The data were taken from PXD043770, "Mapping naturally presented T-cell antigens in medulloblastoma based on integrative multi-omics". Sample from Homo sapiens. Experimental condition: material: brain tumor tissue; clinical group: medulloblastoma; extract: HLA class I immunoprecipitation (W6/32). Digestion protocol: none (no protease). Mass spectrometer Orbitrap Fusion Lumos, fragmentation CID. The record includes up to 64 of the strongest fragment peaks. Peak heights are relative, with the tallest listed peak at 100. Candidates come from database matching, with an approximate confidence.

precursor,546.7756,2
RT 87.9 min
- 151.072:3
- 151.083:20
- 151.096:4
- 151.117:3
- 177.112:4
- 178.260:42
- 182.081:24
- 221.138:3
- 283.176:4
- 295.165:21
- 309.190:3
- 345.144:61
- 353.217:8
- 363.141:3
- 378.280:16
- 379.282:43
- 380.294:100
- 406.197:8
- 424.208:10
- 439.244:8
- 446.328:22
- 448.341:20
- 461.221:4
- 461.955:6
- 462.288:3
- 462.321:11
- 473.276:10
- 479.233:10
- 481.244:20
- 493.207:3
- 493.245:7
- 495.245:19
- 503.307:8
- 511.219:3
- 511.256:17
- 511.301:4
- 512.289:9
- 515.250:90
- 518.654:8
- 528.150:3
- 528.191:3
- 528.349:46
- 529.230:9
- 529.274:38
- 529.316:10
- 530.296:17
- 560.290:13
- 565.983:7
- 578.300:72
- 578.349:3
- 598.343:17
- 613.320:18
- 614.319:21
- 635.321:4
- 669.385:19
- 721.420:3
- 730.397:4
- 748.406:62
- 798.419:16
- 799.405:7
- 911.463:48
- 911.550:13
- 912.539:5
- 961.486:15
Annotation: y1 +Y (182.081), y2 +Y (345.144), y4 +GL (515.250), y5 +V (614.319), b4 (479.233), b5 +V (578.300), b6 +G (635.321), b7 +L (748.406), b8 +Y (911.463), b4-18 (461.221), b5-18 (560.290), b7-18 (730.397)
Proposed sequence: IFSMVGLYY
ID confidence: 0.99
Lower-ranked matches: none close
Modifications: none
Calculated monoisotopic mass: 1091.5362 Da
Explained intensity: 36%
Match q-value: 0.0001
Order taken from the database: I1-M4
Likely interfering peptide: EEIIIAEYL (2+), giving y2 (295.165), y3 (424.208), y4 (495.245), b5 (598.343), b6 (669.385), b7 (798.419), b8 (961.486)